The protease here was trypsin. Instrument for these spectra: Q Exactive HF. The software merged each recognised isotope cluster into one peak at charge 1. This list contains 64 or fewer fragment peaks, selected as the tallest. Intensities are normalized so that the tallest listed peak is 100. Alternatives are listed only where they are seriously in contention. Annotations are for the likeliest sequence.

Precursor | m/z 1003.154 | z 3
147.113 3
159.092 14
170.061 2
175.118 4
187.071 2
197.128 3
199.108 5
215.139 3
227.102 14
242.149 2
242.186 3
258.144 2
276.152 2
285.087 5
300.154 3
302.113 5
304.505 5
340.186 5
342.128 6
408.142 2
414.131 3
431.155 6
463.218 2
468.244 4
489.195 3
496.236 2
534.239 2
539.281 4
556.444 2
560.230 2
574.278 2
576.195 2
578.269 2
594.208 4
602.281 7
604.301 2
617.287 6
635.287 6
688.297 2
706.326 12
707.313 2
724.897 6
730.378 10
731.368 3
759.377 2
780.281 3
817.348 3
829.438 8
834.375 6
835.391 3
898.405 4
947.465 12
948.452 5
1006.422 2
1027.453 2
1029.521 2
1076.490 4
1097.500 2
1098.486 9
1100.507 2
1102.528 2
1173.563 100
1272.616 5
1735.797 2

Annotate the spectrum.
y1 147.113, y2 276.152, y4 534.239, y5 635.287, y6 706.326, y7 834.375, y8 947.465, y9 1076.490, y10 1173.563, y11 1272.616, b2 302.113, b3 431.155, b4 594.208, b6 780.281, b14 1735.797, y2-H2O 258.144, y5-H2O 617.287, y7-NH3 817.348, y10-H2O++ 578.269, internal GE 187.071, internal VP 197.128, internal PE-CO 199.108, internal PE 227.102, internal LQ 242.149, internal IK 242.186, internal GEI 300.154, internal PEL 340.186, internal PED 342.128, internal DEY 408.142, internal YGEI 463.218, internal PELQ 468.244, internal PEDF 489.195, internal PELQA 539.281, internal PEDFL 602.281, Imm-W 159.092

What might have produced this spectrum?
WDEYGEIIKPEDFLVPELQATEEEK (prob. 99%)

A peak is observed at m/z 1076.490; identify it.
It is y9 at m/z 1076.490: the last 9 residues (ELQATEEEK), charge 1+.

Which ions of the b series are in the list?
b2, b3, b4, b6 and b14.

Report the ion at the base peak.
Ion y10 is the peak at m/z 1173.563: the last 10 residues (PELQATEEEK), charge 1+.